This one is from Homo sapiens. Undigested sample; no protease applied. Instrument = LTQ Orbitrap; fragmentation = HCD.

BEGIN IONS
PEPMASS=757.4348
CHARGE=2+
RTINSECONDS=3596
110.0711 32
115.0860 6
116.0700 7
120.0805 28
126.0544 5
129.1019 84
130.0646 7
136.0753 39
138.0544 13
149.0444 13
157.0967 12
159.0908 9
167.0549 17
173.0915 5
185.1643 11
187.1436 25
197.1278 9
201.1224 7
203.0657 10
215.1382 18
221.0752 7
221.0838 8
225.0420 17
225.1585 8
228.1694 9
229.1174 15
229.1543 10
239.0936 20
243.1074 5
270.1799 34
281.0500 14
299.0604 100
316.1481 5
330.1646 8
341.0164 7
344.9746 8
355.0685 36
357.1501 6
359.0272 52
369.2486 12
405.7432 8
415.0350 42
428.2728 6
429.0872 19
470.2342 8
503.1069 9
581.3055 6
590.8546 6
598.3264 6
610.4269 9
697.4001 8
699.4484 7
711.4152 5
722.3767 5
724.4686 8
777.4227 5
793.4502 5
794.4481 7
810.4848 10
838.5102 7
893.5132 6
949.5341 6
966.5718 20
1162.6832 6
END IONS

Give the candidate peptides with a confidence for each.
GVIVKINNQLTLDS
P(correct): 0.99

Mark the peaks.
{"a2": 129.10, "b2": 157.10, "y2-H2O": 203.07, "y2": 221.08, "b3": 270.18, "y3-H2O": 316.15, "internal TLD": 330.16, "internal NNQ": 357.15, "b4": 369.25, "internal INNQ": 470.23, "b11++": 590.85, "b6": 610.43, "b7": 724.47, "b8": 838.51, "b9": 966.57, "b11-H2O": 1162.68}

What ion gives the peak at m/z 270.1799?
The signal at m/z 270.1799 corresponds to b3, namely the first 3 residues (GVI), charge 1+.